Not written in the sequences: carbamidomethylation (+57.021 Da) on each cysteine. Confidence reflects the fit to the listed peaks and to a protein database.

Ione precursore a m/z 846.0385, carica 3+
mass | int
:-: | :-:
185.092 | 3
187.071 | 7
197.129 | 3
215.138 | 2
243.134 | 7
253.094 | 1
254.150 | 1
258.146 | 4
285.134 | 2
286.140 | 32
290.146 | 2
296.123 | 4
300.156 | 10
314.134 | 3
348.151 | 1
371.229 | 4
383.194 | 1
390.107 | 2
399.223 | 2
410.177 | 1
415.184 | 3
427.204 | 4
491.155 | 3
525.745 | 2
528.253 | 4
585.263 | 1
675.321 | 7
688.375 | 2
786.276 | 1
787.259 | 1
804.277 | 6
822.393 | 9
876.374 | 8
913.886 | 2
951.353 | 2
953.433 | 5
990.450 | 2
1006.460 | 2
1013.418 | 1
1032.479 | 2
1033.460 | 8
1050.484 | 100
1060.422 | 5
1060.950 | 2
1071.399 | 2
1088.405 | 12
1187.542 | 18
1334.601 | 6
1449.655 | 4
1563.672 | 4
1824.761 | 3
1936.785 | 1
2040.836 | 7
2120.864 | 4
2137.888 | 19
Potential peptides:
1) VGELPSETCNDFHPMFFTHDR (firm)
Modified residues: only the fixed ones | Chemical formula: C111H158N30O35S2 | Error: -0.4 ppm | Bond coverage: 14 of 20 | Protein match: Engulfment and cell motility protein 1 (ELMO1, Q92556) | Protein positions: 430-450 | Precursor neutral mass: 2535.094 Da | Stretches of unproven order: V1-E3, S6-E7, T8-C9, N10-D11, D20-R21
Fragment annotation:
1050.484 y8
286.140 b3
2137.888 y17
1187.542 y9
300.156 int(GEL)
822.393 y6
1033.460 y8-NH3
243.134 int(EL)
187.071 int(GE)
675.321 y5
2040.836 y16
1334.601 y10
953.433 y7
528.253 y4
2120.864 y17-NH3
258.146 a3
371.229 a4
1563.672 y12
427.204 y3
296.123 int(PSE-H2O)
185.092 int(PS)
415.184 int(PSET)
1824.761 y14
314.134 int(PSE)
491.155 int(TCND)
390.107 int(CND)
285.134 int(FH)
1032.479 y8-H2O
290.146 y2
399.223 b4
215.138 int(EL-CO)
525.745 y8++
1936.785 y15-NH3
410.177 y3-NH3
253.094 int(HD)

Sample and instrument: The sample is from Homo sapiens. The enzyme used for digestion was trypsin. Spectra were acquired on Q Exactive. Fragment m/z values are singly charged equivalents where a charge could be assigned, and as recorded otherwise.